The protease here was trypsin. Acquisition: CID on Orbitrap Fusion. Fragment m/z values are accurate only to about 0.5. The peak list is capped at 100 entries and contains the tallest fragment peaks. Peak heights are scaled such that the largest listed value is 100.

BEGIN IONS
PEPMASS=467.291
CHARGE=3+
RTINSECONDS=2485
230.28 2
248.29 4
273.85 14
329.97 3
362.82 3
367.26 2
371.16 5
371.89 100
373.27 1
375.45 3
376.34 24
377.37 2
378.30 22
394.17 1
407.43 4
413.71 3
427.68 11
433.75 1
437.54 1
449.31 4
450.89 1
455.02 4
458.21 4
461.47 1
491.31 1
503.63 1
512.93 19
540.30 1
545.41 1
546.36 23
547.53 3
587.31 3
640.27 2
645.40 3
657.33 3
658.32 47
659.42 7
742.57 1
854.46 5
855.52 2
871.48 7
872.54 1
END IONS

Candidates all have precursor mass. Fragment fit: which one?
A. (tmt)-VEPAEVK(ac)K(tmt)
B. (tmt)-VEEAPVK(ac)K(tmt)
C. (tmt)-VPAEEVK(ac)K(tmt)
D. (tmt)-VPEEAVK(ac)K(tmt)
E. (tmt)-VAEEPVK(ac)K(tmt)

B, that is, (tmt)-VEEAPVK(ac)K(tmt).

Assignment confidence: 0.99
Labelled peaks: 376.34 is y(1), 546.36 is y(2), 273.85 is y(2)++, 645.40 is y(3), 371.89 is y(4)++, 407.43 is y(5)++, 458.21 is b(2), 587.31 is b(3), 658.32 is b(4), 378.30 is b(5)++, 854.46 is b(6), 427.68 is b(6)++, 512.93 is b(7)++, 377.37 is y(1) 13C, 547.53 is y(2) 13C, 659.42 is b(4) 13C, 855.52 is b(6) 13C